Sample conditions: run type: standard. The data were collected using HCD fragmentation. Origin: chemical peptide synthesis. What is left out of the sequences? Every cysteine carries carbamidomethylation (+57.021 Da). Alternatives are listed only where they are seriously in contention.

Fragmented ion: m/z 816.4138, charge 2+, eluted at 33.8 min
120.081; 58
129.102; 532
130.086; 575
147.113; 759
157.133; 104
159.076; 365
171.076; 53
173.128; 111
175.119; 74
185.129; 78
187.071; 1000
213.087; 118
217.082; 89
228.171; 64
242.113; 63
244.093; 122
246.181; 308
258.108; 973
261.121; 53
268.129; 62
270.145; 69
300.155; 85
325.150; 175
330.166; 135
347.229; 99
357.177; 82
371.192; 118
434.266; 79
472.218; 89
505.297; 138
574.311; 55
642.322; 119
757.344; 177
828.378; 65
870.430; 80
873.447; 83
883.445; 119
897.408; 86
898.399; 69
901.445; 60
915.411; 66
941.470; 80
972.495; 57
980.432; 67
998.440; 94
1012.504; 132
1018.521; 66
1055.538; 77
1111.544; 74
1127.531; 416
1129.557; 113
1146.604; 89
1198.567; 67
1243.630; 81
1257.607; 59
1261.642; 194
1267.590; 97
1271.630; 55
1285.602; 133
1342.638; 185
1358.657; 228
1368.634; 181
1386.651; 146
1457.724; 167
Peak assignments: [(147.113, "y(1) +K"), (246.181, "y(2) +V"), (347.229, "y(3) +T"), (505.297, "y(5) +AS"), (1146.604, "y(10)"), (1261.642, "y(11) +D"), (187.071, "b(2) +DA"), (258.108, "b(3) +A"), (371.192, "b(4) +I"), (1012.504, "b(9)"), (1127.531, "b(10) +D"), (1198.567, "b(11) +A"), (1285.602, "b(12) +S"), (1386.651, "b(13) +T"), (129.102, "y(1)-H2O"), (130.086, "y(1)-NH3"), (228.171, "y(2)-H2O"), (1243.630, "y(11)-H2O"), (1267.590, "b(12)-H2O"), (1368.634, "b(13)-H2O"), (159.076, "a(2)"), (1257.607, "a(12)"), (1358.657, "a(13)"), (157.133, "AI-CO internal"), (185.129, "AI internal"), (244.093, "DQ internal"), (300.155, "AID internal"), (357.177, "IDQ internal"), (472.218, "REDA internal")]
Putative peptide: DAAIDQLREDASTVK (prob. 99%)
Chemical formula: C67H114N20O27
Precursor mass error: -1.9 ppm
Share of listed intensity explained: 70%
Order not shown by the fragments: D1-A2, Q6-E9